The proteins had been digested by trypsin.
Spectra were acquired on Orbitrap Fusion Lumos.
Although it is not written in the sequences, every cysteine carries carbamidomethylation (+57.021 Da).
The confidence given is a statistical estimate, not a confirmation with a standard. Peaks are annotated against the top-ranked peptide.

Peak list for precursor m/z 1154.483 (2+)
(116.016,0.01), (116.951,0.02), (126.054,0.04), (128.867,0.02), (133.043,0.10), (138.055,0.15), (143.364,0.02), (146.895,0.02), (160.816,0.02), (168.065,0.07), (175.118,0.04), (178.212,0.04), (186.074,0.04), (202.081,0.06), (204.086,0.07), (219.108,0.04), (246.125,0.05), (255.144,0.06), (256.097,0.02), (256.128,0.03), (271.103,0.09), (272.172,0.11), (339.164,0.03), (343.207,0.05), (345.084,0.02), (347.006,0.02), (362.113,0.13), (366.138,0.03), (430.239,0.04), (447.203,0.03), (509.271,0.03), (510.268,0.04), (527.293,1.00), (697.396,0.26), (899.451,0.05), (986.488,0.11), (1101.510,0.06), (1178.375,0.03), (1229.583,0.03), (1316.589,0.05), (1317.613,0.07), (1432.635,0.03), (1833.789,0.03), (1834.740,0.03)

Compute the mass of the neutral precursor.
Evaluating 2 × (m/z − 1.00728) gives 2306.951 Da.

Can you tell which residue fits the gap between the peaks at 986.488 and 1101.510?
The match is aspartate (D): gap 115.022, residue mass 115.027.

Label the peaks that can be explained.
imm C(cam) = 133.043 | y1 = 175.118 | b2 = 202.081 | y2-NH3 = 255.144 | internal PSA = 256.128 | y2 = 272.172 | y3 = 343.207 | b3-NH3 = 345.084 | b3 = 362.113 | y4 = 430.239 | y5-NH3 = 510.268 | y5 = 527.293 | y7 = 697.396 | y9 = 899.451 | y10 = 986.488 | y11 = 1101.510 | y12 = 1229.583 | y13 = 1316.589 | y18 = 1833.789

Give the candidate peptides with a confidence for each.
SNCLGTDEDSQDSSDGIPSAPR
Est. probability: 99%
Alternative assignments: none found

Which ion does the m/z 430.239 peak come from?
For m/z 430.239, the assignment is y4: the last 4 residues (SAPR), charge 1+.